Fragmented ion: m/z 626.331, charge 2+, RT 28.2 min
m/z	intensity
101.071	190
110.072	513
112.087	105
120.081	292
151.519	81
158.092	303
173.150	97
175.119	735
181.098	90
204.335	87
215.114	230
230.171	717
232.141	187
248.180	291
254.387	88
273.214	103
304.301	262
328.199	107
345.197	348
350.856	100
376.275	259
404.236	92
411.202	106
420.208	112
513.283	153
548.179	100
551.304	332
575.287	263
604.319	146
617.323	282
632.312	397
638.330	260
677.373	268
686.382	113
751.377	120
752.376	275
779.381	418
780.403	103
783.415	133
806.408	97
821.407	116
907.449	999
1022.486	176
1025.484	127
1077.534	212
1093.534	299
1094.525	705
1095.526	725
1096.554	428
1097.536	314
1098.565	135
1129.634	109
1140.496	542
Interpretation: [TMT6plex]-DTEGFQIGR [0.99]
Chemical formula: C51[13C]4H87N14[15N]O18
Theoretical neutral mass: 1250.6458 Da
Explained intensity: 44%
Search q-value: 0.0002
Protein: Short/branched chain specific acyl-CoA dehydrogenase, mitochondrial (Acadsb, P70584)
Position in protein: 240-248
Taxon: Rattus norvegicus
Order not shown by the fragments: none
Peak identities: imm. Q 101.07 | imm. R-NH3 112.09 | imm. F 120.08 | y_1-NH3+ 158.09 | y_1+ 175.12 | y_2-NH3+ 215.11 | whole tag 230.17 | y_2+ 232.14 | y_3-NH3+ 328.20 | b_1+ 345.20 | b_3+ 575.29 | parent-H2O++ 617.32 | b_4+ 632.31 | y_6+ 677.37 | b_5+ 779.38 | y_7+ 806.41 | b_6+ 907.45 | b_8+ 1077.53

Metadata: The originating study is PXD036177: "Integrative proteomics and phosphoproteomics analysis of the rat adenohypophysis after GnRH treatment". Source organism: Rattus norvegicus. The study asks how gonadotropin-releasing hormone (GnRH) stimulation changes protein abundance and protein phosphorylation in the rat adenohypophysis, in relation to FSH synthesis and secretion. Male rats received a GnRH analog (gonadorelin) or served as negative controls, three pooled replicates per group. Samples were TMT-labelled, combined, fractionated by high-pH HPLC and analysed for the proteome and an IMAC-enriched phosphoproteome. The enzyme used for digestion was trypsin. Setup: Q Exactive HF, HCD.